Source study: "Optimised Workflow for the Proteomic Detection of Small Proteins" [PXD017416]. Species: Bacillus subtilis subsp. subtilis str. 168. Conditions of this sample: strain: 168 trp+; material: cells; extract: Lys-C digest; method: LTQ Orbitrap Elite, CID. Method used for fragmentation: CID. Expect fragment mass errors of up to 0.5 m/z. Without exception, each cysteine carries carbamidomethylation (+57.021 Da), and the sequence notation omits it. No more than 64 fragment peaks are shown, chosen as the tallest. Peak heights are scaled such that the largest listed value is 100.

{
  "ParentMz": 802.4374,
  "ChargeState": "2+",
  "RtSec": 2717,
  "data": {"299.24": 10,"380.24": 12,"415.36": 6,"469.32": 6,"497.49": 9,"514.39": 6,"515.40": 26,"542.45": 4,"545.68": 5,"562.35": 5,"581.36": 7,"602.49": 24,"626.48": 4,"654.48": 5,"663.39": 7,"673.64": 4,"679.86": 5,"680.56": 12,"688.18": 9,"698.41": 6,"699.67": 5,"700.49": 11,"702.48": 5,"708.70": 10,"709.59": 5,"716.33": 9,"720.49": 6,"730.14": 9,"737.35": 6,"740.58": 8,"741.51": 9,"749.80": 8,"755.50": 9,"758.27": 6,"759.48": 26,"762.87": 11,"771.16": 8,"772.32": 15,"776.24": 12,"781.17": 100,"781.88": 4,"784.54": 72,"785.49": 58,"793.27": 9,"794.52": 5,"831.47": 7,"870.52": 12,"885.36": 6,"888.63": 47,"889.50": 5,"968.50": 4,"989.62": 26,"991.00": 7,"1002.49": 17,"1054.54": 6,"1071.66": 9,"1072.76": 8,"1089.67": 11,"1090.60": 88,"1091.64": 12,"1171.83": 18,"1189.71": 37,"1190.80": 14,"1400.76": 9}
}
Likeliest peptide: (+43.01)-SVGKVTTGTQSPTLGK
Confidence in the match: 0.75
Runners-up: SVGK(+43.01)VTTGTQSPTLGK (0.15)
From protein: Aminomethyltransferase (gcvT, P54378)
Protein positions: 308-323
Species: Bacillus subtilis
Assignments (first sequence):
1090.60: y11
888.63: y9
1189.71: y12
989.62: y10
515.40: y5
602.49: y6
1002.49: b10
1190.80: y12+i
870.52: y9-18
1091.64: y11+i
1089.67: b11
299.24: y3-18
497.49: y5-18 or b5-17
755.50: b8-18
1400.76: b14
688.18: y14^2
1071.66: b11-18
716.33: b7
831.47: y8
514.39: b5
698.41: b7-18
415.36: b4
889.50: y9+i